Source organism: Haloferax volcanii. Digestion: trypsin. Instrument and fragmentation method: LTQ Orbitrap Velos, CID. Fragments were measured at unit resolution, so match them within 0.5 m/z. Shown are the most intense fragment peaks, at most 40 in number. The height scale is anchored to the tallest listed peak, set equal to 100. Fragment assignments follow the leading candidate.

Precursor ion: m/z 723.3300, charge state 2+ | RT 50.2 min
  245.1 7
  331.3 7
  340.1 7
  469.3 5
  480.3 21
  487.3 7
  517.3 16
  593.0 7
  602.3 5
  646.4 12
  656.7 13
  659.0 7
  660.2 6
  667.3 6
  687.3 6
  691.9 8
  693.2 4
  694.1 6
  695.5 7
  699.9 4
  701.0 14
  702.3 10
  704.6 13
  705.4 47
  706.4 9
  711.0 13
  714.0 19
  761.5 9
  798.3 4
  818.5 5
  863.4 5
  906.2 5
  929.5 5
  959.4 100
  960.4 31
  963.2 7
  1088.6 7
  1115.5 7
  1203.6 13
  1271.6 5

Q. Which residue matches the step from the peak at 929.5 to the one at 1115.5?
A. Subtraction gives 186.0, which matches the residue mass of tryptophan (W) (186.1).

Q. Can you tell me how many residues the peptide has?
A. It contains 12 residues.

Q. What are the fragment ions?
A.
* 331.3 = y3
* 340.1 = b3-H2O
* 469.3 = b4-H2O
* 480.3 = y8++
* 487.3 = b4
* 517.3 = y4
* 602.3 = y10++
* 646.4 = y5
* 659.0 = y11++
* 667.3 = b6-H2O
* 714.0 = precursor-H2O++
* 761.5 = y6
* 929.5 = b8
* 959.4 = y8
* 960.4 = y8 isotope
* 1088.6 = y9
* 1115.5 = b9
* 1203.6 = y10
* 1271.6 = b11

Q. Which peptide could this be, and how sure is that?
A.
1. ELDEPTDEWGVR (very high, 99%)

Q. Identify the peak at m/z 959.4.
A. m/z 959.4: y8, the last 8 residues (PTDEWGVR), charge 1+.

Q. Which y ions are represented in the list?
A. y3, y4, y5, y6, y8, y9, y10 and y11.

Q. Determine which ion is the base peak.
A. The peak at m/z 959.4 is y8: the last 8 residues (PTDEWGVR), charge 1+.